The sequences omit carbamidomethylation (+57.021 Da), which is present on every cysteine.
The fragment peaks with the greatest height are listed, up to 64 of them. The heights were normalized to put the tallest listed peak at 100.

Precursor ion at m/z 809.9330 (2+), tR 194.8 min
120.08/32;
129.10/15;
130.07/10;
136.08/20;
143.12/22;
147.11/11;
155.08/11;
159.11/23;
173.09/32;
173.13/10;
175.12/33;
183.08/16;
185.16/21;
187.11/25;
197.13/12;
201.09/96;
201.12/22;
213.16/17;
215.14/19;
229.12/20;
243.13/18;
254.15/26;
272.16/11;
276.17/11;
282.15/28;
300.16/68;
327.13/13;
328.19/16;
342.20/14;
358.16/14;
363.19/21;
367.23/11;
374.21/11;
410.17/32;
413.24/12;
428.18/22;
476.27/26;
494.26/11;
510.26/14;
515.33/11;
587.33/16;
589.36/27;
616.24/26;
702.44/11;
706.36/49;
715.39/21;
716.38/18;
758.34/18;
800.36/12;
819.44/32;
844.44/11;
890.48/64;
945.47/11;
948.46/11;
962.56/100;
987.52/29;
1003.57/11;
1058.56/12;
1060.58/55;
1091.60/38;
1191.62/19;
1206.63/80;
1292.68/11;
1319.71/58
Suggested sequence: EAVLDEPYILLTDK
Confidence: 99%
Formula: C74H119N15O25
Calculated monoisotopic mass: 1617.8502 Da
Error: +0.8 ppm
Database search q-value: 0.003
Precursor neutral mass: 1617.851 Da
Order not fixed by the main ion series: E1-A2, P7-Y8, T12-D13
What each peak is: 147.11 [y1+]; 363.19 [y3+]; 476.27 [y4+]; 589.36 [y5+]; 702.44 [y6+]; 962.56 [y8+]; 1091.60 [y9+]; 1206.63 [y10+]; 1319.71 [y11+]; 201.09 [b2+]; 300.16 [b3+]; 413.24 [b4+]; 129.10 [y1-H2O+]; 183.08 [b2-H2O+]; 282.15 [b3-H2O+]; 510.26 [b5-H2O+]; 173.09 [a2+]; 272.16 [a3+]; 185.16 [int(VL-CO)]; 197.13 [int(LT-H2O)]; 201.12 [int(LD-CO)]; 213.16 [int(VL)]; 215.14 [int(LT)]; 229.12 [int(LD)]; 328.19 [int(VLD)]; 358.16 [int(LDE)]; 374.21 [int(PYI)]; 136.08 [imm Y]

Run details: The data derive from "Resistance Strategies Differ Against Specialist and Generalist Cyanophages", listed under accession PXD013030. The sample: organism: Synechococcus; treatment: cyanophage infection. Protein digestion was performed with trypsin. MS/MS on Q Exactive, fragmentation by HCD.